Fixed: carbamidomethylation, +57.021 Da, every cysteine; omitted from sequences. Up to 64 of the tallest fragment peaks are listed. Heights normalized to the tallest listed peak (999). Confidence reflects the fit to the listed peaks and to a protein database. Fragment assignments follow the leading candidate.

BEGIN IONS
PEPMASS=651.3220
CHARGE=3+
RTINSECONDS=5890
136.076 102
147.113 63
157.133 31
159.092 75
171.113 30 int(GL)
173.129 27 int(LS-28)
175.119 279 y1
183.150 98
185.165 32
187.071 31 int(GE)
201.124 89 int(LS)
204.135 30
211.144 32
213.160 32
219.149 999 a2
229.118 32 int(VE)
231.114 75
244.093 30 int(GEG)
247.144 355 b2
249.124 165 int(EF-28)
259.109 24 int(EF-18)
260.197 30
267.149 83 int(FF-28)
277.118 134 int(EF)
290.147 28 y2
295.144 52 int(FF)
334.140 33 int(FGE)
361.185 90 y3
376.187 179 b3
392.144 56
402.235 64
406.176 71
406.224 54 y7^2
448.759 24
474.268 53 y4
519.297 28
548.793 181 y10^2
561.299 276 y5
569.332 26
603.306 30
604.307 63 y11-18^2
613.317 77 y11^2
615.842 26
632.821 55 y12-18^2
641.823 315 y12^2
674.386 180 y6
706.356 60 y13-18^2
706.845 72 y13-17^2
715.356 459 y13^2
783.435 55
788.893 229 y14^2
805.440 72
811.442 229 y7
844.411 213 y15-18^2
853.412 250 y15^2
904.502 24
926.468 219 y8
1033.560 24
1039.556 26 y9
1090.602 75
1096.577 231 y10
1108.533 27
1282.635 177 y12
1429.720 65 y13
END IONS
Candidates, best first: {"FVEFFGEGLDHLSLADR": "almost certain"}
Error: -1.7 ppm | Matched intensity: 84% | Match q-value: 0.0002 | Protein match: Aconitate hydratase (acnA, A0ABX6EJ83) | Precursor neutral mass: 1950.944 Da | Stretches of unproven order: F1-V2

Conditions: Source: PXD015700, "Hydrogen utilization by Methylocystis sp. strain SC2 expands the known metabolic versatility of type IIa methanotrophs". Sample origin: Methylocystis hydrogenophila. Experimental condition: strain: SC2; material: cells. Protein cleavage by trypsin. Acquisition was done on Q Exactive.